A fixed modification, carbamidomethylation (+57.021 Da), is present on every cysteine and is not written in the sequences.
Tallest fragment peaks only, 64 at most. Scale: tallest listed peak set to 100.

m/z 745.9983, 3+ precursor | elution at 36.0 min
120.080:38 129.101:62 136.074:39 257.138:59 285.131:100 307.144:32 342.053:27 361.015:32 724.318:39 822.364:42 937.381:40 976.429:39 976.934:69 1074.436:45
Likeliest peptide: HFSISGCPLYHN[+0.9840]LSADECK, 0.85
PTMs: deamidation on N12
Chemical formula: C96H142N26O32S2
Precursor error: +0.3 ppm
Matched intensity: 91%
Fragment matches:
307.144  y2
822.364  y7
937.381  y8
1074.436  y9
724.318  y12²⁺
976.429  y17²⁺
285.131  b2
129.101  y1-H2O
257.138  a2
120.080  Imm-F
136.074  Imm-Y
976.934  y17²⁺ iso1

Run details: The protease used was trypsin. Fragmentation: HCD; instrument: Orbitrap Exploris 480.